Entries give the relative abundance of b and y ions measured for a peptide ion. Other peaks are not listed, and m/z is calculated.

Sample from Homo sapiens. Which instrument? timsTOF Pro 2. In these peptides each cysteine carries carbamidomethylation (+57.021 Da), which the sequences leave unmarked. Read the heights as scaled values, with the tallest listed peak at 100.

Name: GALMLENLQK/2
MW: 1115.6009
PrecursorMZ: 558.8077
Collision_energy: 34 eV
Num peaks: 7
242.150 82 b3
275.171 47 y2
502.298 72 y4
631.341 44 y5
729.360 60 b7
744.425 45 y6
875.466 100 y7

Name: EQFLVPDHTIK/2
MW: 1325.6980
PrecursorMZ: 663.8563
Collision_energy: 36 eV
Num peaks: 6
405.177 89 b3
498.303 26 y4
518.261 50 b4
710.383 58 y6
809.452 100 y7
1069.604 63 y9

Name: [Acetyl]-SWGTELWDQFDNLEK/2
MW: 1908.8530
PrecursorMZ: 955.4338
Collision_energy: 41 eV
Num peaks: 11
373.151 49 b3
474.198 77 b4
603.241 52 b5
618.309 58 y5
716.325 52 b6
765.378 13 y6
893.436 68 y7
1008.463 80 y8
1017.431 78 b8
1194.543 58 y9
1307.627 100 y10

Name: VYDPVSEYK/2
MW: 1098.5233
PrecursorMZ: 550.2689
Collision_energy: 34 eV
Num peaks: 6
310.176 12 y2
378.166 100 b3
526.251 58 y4
722.372 36 y6
837.399 30 y7
1000.462 69 y8

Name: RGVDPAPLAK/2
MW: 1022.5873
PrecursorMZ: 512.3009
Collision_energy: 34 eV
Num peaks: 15
214.130 28 b2
218.150 27 y2
313.198 13 b3
331.234 34 y3
428.225 100 b4
428.287 37 y4
499.324 32 y5
525.278 33 b5
596.315 84 b6
596.377 38 y6
693.368 11 b7
711.404 33 y7
806.452 24 b8
867.493 22 y9
877.489 39 b9

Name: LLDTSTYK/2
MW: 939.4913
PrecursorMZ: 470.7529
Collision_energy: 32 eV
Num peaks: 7
310.176 84 y2
411.224 83 y3
498.256 100 y4
530.282 76 b5
599.304 87 y5
714.330 13 y6
827.415 83 y7

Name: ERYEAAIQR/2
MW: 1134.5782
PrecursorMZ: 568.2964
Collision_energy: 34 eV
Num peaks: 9
286.151 69 b2
416.262 85 y3
487.299 100 y4
649.294 84 b5
687.378 63 y6
720.331 38 b6
833.415 51 b7
850.442 70 y7
961.474 20 b8

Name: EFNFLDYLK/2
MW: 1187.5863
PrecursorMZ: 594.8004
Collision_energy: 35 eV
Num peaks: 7
423.260 100 y3
538.230 58 b4
538.287 95 y4
651.371 63 y5
798.440 67 y6
912.483 53 y7
1059.551 78 y8

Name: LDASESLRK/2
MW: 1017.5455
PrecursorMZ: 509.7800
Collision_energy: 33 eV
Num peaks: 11
229.118 25 b2
300.155 20 b3
303.214 31 y2
387.187 18 b4
416.298 35 y3
503.330 100 y4
632.373 75 y5
716.346 21 b7
719.405 39 y6
790.442 90 y7
905.469 45 y8

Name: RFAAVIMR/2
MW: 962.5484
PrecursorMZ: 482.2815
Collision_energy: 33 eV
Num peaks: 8
306.159 27 y2
446.251 100 b4
518.312 28 y4
545.319 60 b5
589.349 61 y5
660.386 63 y6
789.444 52 b7
807.455 79 y7

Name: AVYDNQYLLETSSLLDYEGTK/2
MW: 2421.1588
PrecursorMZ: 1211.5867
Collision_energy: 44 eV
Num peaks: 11
434.225 48 y4
597.288 100 y5
712.315 61 y6
854.368 45 b7
967.452 42 b8
1025.515 51 y9
1080.536 47 b9
1112.547 59 y10
1209.579 68 b10
1213.595 44 y11
1455.721 10 y13

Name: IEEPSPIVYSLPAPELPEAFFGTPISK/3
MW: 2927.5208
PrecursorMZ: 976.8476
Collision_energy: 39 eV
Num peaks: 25
372.177 86 b3
444.282 96 y4
469.229 58 b4
556.261 65 b5
597.314 100 y11++
602.351 59 y6
653.314 35 b6
653.856 99 y12++
749.419 53 y7
766.398 43 b7
766.903 88 y14++
850.948 57 y16++
865.467 91 b8
896.488 77 y8
951.006 53 y18++
967.525 51 y9
1028.530 86 b9
1032.538 58 y19++
1115.562 28 b10
1187.141 28 y22++
1193.620 14 y11
1228.646 25 b11
1306.704 38 y12
1396.736 54 b13
1532.800 86 y14